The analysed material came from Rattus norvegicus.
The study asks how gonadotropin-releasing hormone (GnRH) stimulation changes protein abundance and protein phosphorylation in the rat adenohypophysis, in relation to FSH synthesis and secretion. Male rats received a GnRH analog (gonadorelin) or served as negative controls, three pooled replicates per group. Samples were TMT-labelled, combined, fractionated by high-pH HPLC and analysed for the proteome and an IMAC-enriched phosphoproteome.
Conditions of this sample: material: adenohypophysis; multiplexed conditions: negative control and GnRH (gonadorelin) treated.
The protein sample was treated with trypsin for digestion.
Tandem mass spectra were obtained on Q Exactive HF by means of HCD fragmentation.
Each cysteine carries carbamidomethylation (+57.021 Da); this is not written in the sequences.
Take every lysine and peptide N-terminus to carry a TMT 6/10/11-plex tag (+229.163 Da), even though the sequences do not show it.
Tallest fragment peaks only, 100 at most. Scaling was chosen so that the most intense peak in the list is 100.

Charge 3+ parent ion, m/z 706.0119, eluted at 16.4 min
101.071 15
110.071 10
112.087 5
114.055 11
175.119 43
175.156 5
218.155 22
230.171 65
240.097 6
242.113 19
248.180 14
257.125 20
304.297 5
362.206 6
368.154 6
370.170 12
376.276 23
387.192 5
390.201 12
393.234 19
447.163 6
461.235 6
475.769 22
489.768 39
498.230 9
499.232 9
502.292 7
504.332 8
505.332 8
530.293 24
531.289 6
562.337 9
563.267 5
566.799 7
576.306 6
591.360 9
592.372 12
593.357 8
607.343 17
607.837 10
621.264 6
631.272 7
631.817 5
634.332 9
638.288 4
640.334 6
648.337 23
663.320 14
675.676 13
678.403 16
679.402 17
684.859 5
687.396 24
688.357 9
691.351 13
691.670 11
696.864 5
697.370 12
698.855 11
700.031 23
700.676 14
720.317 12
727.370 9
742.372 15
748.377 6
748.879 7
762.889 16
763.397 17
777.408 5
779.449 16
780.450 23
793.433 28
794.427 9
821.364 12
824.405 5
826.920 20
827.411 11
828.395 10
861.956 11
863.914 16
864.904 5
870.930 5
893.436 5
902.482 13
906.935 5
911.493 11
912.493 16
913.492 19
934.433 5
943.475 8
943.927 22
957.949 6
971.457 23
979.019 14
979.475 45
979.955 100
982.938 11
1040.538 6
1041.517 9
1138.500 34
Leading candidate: CACKPGYTGAQCER
Est. probability: 0.99
PTMs: only the fixed ones | Molecular formula: C81[13C]8H144N24[15N]2O27S3 | Calculated mass: 2115.0065 Da | Explained intensity: 32% | Backbone bonds with an ion: 12 of 13 | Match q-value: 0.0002 | Protein: Laminin subunit alpha 3 (Lama3, A0A1B0GWM3) | Organism: Rattus norvegicus
Identified fragments: intact tag at 230.171, y1 at 175.119, b4^2 at 489.768, y10 at 1138.500, b7^2 at 648.337, b13^2 at 971.457, int GAQ at 257.125, b11^2 at 826.920, b10^2 iso1 at 763.397, y13^2 at 863.914, b10^2 at 762.889, immonium Q at 101.071, b1 at 390.201, y7 at 821.364, y6 at 720.317, b8^2 at 698.855, y12^2 at 828.395, b9^2 at 727.370, b6^2 at 566.799, y11^2 iso1 at 748.879, b3 at 621.264, y3-17 at 447.163, b2 at 461.235, a1 at 362.206, y11^2 at 748.377, immonium R-17 at 112.087, b12^2 at 906.935